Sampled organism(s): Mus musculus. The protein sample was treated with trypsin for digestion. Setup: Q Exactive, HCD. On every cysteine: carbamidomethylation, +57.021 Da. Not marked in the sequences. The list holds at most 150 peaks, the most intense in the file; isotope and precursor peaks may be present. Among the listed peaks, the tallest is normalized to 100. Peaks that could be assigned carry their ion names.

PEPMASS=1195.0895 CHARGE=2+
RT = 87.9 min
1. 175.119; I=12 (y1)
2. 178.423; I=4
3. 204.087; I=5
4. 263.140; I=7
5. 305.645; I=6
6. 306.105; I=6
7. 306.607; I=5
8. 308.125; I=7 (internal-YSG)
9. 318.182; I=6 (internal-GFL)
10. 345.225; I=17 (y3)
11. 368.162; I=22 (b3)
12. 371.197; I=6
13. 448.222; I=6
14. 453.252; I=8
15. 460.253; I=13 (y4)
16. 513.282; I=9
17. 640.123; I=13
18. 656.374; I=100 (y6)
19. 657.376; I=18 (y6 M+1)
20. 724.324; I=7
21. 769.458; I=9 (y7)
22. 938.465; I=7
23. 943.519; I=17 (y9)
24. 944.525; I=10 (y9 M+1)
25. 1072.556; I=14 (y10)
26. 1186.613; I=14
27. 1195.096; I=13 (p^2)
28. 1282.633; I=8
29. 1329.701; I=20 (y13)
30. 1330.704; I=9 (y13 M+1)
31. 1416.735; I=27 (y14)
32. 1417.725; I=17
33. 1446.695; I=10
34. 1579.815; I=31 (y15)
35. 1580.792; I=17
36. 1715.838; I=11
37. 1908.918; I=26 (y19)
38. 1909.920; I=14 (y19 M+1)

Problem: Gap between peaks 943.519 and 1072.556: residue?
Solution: The separation is 129.037, consistent with glutamate (E) at residue mass 129.043.

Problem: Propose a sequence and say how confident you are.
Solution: YGFLGGSQYSGSLESSIPVDVAR, probability 99%

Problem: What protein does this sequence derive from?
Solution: TBC1 domain family member 10B (Tbc1d10b, Q8BHL3), residues 293 to 315.

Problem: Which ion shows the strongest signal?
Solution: Peak m/z 656.374 -> y6: the last 6 residues (PVDVAR), charge 1+.

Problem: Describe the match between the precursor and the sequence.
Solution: Error +2.0 ppm vs. calculated m/z 1195.0872.